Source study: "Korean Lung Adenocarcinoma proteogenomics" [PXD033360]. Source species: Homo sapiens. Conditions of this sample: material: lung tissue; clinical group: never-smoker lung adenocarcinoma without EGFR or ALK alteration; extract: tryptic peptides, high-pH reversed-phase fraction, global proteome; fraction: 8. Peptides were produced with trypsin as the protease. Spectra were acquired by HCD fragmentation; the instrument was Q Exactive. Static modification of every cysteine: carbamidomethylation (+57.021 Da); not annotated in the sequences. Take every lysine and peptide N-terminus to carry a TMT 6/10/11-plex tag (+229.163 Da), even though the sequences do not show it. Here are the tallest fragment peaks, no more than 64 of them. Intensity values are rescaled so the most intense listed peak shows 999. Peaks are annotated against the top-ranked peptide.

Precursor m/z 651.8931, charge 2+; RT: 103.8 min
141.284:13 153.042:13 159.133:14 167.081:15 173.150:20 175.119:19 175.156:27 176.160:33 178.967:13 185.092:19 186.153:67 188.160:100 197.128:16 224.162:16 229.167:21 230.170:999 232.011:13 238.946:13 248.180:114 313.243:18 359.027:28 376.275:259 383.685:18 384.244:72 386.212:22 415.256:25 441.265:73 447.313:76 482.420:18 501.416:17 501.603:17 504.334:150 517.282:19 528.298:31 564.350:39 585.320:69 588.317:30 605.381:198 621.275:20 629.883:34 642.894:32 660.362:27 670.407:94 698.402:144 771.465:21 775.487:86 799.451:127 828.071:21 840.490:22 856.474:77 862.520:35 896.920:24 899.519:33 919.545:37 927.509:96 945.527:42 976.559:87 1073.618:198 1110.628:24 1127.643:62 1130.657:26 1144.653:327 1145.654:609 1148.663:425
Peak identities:
376.275 y1 +K
447.313 y2 +A
504.334 y3 +G
605.381 y4 +T
775.487 y6 +GL
862.520 y7 +S
919.545 y8 +G
976.559 y9 +G
384.244 b2 +PG
441.265 b3 +G
528.298 b4 +S
585.320 b5 +G
698.402 b6 +L
799.451 b7 +T
856.474 b8 +G
927.509 b9 +A
670.407 a6
899.519 a9
230.170 whole tag
ID: PGGSGLTGAK - almost certain
Modified residues: only the fixed ones
Chemical formula: C51[13C]8H101N13[15N]2O17
Calculated monoisotopic mass: 1301.7709 Da
Precursor mass error: +0.6 ppm
Matched intensity: 50%
Bond coverage: 9 of 9
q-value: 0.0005
From protein: Exosome complex component RRP43 (EXOSC8, Q96B26)
Order taken from the database: none